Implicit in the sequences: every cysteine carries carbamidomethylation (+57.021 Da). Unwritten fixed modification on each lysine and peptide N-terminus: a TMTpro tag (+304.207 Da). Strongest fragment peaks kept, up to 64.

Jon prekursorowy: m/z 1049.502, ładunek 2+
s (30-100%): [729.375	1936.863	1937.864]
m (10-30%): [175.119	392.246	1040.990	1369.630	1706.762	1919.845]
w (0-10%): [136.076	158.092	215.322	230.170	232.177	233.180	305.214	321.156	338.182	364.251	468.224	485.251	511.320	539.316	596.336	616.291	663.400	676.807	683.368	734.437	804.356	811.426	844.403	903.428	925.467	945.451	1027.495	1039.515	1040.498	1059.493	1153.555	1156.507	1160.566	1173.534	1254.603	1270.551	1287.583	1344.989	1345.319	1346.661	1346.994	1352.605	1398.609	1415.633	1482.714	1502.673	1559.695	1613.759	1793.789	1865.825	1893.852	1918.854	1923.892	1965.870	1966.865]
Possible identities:
1. SFGSQNNNTDIMFYR - 0.99
Modifications: only the fixed ones
Molecular formula: C85[13C]7H137N23[15N]2O29S
Calculated mass: 2096.9910 Da
Share of listed intensity explained: 52%
Bonds covered: 14 of 14
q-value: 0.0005
Protein's organism: Mus musculus
Peak assignments: [(136.076, "imm Y"), (158.092, "y1-17"), (175.119, "y1"), (305.214, "tag ion"), (321.156, "y2-17"), (338.182, "y2"), (364.251, "a1"), (392.246, "b1"), (468.224, "y3-17"), (485.251, "y3"), (511.320, "a2"), (539.316, "b2"), (596.336, "b3"), (616.291, "y4"), (683.368, "b4"), (729.375, "y5"), (811.426, "b5"), (844.403, "y6"), (925.467, "b6"), (945.451, "y7"), (1039.515, "b7"), (1040.498, "p-18(2+)"), (1040.990, "p-17(2+)"), (1059.493, "y8"), (1153.555, "b8"), (1156.507, "y9-17"), (1173.534, "y9"), (1254.603, "b9"), (1270.551, "y10-17"), (1287.583, "y10"), (1352.605, "b10-17"), (1369.630, "b10"), (1398.609, "y11-17"), (1415.633, "y11"), (1482.714, "b11"), (1502.673, "y12"), (1559.695, "y13"), (1613.759, "b12"), (1706.762, "y14"), (1923.892, "b14")]

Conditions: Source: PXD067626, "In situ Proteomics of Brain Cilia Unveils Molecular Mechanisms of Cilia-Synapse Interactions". Biological source: Mus musculus. Recorded for this sample: extract: streptavidin-enriched biotinylated proteins; fraction: fraction 8. Protein digestion was performed with trypsin. The fragmentation method was HCD.